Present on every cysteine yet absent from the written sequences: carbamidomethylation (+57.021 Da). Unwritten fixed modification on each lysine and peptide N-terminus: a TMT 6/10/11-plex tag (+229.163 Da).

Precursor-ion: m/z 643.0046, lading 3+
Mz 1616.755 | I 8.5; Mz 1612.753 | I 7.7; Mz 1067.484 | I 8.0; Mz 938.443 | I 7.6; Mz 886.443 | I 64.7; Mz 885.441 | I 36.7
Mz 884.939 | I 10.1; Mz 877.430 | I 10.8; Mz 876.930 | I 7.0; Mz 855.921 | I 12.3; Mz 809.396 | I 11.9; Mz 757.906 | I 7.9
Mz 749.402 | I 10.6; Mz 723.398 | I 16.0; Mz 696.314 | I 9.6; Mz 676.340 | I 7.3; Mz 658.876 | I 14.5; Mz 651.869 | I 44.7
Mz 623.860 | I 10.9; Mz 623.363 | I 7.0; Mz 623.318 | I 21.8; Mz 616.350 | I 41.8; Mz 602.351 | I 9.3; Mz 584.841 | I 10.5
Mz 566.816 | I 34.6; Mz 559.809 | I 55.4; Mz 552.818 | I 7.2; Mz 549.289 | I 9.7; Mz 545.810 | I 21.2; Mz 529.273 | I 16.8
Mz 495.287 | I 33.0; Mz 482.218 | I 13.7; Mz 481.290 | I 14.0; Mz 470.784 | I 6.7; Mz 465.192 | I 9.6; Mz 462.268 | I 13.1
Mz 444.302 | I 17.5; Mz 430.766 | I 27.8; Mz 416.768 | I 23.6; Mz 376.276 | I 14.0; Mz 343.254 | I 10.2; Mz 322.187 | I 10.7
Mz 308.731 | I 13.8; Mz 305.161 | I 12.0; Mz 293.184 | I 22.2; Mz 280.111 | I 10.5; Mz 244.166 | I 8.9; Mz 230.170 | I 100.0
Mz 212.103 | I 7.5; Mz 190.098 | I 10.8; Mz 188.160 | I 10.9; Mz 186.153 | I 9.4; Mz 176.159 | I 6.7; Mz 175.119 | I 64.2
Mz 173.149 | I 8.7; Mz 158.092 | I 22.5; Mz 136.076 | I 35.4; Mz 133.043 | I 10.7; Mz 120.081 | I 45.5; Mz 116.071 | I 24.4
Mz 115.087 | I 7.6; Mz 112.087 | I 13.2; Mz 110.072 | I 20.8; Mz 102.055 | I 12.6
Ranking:
#1 GKSEEELAE(me)CFR, very likely, 85%
#2 anything else, long shot, 15%
Molecular formula: C77[13C]8H137N19[15N]2O27S
Cleavages seen: 8 of 11
Protein's organism: Mus musculus
Neutral mass: 1925.992 Da
Order not fixed by the main ion series: G1-E4
Matched peaks: 102.055 = imm E | 112.087 = imm R-NH3 | 120.081 = imm F | 133.043 = imm C(cam) | 158.092 = y1-NH3 | 175.119 = y1 | 230.170 = intact tag | 305.161 = y2-NH3 | 322.187 = y2 | 430.766 = b4 2+ | 465.192 = y3-NH3 | 482.218 = y3 | 495.287 = b5 2+ | 559.809 = b6 2+ | 616.350 = b7 2+ | 651.869 = b8 2+ | 696.314 = y5 | 723.398 = b9 2+ | 809.396 = y6 | 938.443 = y7 | 1067.484 = y8

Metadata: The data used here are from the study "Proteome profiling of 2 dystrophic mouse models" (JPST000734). Sample species: Mus musculus. The sample: strain: C57BL/6 background; material: tibialis anterior muscle; health: mixed: healthy and Duchenne muscular dystrophy models; multiplexed genotypes: wild type, mdx, mdx52 (3 mice each); fraction: IEF fraction 68. The digesting enzyme was trypsin. Note that the data were acquired on Q Exactive with HCD fragmentation.